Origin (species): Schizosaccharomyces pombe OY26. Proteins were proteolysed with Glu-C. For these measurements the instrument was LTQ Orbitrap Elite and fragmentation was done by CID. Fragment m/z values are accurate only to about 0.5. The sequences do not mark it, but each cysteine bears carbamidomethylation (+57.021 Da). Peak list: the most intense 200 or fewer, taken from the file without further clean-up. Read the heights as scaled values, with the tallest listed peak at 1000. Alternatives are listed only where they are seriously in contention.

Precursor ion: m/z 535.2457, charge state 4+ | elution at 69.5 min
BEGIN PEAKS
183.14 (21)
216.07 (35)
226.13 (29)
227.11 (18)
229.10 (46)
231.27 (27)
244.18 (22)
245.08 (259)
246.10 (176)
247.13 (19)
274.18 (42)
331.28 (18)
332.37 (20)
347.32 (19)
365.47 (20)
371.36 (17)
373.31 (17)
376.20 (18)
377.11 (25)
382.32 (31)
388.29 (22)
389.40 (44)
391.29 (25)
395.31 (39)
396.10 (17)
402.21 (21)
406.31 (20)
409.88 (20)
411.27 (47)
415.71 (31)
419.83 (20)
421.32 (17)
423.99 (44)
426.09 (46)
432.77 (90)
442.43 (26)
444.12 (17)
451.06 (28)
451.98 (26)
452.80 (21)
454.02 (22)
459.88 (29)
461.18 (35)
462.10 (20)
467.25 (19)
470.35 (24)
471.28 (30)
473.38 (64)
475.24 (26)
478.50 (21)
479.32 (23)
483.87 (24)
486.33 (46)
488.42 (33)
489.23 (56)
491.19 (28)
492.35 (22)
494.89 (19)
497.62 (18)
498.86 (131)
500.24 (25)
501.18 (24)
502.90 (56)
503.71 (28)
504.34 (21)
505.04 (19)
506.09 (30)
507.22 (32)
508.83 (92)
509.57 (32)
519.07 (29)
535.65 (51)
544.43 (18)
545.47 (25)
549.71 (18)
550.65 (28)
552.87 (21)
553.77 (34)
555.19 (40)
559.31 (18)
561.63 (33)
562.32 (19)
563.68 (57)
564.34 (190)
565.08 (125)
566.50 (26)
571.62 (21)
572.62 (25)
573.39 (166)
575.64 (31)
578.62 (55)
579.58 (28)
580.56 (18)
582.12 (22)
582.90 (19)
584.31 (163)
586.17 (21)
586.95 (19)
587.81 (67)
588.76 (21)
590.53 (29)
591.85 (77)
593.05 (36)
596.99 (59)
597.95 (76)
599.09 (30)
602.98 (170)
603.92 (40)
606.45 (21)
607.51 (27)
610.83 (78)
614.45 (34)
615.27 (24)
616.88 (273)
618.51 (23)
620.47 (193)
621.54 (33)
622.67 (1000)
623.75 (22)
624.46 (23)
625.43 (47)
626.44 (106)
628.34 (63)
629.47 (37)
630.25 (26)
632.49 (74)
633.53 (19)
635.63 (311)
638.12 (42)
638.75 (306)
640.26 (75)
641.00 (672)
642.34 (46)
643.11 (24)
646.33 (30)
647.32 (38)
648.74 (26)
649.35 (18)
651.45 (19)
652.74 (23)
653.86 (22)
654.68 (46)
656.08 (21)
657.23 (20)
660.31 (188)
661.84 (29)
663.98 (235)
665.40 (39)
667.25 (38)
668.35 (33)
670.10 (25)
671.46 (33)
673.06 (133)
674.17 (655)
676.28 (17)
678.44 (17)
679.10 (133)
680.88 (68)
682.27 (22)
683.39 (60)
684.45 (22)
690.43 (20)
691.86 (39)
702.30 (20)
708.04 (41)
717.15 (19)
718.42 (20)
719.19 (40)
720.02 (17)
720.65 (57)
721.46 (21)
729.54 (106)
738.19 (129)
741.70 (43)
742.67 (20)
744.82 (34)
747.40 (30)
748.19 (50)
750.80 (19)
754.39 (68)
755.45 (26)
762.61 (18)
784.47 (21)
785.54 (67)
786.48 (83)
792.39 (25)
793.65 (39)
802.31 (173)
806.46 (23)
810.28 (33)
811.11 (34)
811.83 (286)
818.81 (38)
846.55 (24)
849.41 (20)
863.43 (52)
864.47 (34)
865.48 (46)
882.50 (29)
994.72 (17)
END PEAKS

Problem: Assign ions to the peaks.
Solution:
| m/z | ion |
|---|---|
| 245.08 | y_2 |
| 274.18 | b_2 |
| 508.83 | y_8²⁺ |
| 584.31 | y_14³⁺ |
| 622.67 | y_15³⁺ |
| 638.75 | y_10²⁺ |
| 660.31 | y_16³⁺ |
| 674.17 | y_11²⁺ |
| 738.19 | y_12²⁺ |
| 792.39 | b_6 |
| 802.31 | y_13-H2O²⁺ |
| 811.83 | y_13²⁺ |
| 863.43 | b_7 |
| 864.47 | b_7 iso1 |

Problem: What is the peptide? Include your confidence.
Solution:
#1 CLDKFQAMQACFQKHPE | secure, 99%

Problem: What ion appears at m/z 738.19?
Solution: mz=738.19; ion=y_12²⁺; description=the last 12 residues (QAMQACFQKHPE), charge 2+

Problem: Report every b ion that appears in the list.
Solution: b2, b6 and b7.

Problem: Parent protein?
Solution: Mitochondrial intermembrane space import and assembly protein 40 (mia40, P87059), residues 233 to 249.

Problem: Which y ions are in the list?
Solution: y2, y8, y10, y11, y12, y13, y14, y15 and y16.